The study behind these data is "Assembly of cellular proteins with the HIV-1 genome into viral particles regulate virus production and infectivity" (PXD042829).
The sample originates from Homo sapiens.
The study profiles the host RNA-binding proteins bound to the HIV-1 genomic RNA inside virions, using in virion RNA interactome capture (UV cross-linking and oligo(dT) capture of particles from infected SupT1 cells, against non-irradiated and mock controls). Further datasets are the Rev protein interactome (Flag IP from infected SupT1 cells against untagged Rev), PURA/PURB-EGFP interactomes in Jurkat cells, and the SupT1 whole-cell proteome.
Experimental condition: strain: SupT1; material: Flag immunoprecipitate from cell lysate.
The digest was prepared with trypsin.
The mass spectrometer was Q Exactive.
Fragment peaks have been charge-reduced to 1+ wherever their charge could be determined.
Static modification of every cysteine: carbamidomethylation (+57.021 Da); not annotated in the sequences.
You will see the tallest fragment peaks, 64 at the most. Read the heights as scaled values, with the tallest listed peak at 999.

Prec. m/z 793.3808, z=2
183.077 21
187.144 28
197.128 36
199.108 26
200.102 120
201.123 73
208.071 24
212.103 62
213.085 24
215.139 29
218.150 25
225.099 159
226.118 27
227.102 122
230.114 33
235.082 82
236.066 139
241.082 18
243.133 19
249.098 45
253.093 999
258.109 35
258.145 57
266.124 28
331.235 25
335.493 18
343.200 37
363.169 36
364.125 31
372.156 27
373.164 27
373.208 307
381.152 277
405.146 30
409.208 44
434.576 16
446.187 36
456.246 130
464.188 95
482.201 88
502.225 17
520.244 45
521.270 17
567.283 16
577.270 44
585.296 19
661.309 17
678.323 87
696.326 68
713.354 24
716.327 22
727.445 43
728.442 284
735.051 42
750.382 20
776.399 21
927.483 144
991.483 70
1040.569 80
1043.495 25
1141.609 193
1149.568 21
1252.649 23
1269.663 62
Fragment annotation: 187.144 [int TI-CO]; 197.128 [int TI-H2O]; 199.108 [int PE-CO]; 212.103 [int QT-H2O]; 215.139 [int TI]; 225.099 [a2]; 227.102 [int PE]; 230.114 [int QT]; 235.082 [b2-H2O]; 253.093 [b2]; 258.109 [int QE]; 258.145 [y2-H2O]; 266.124 [int HQ]; 343.200 [int QTI]; 364.125 [b3-NH3]; 373.208 [y3]; 381.152 [b3]; 405.146 [int QEM(+15.99)]; 456.246 [y4-CH4SO]; 464.188 [b4-H2O]; 482.201 [b4]; 520.244 [y4]; 577.270 [b5-H2O]; 678.323 [b6-H2O]; 696.326 [b6]; 927.483 [y8-CH4SO]; 991.483 [y8]; 1040.569 [y9-CH4SO]; 1141.609 [y10-CH4SO]; 1269.663 [y11-CH4SO]
Call: DHQTITIQEM(+15.99)PEK
Posterior probability: 99%
Modifications: oxidation on M10
Intensity explained: 72%
Protein: DNA replication licensing factor MCM3 (MCM3, P25205)
Position in protein: 195-207
Neutral mass: 1584.747 Da
Order taken from the database: D1-H2, I7-E9, P11-K13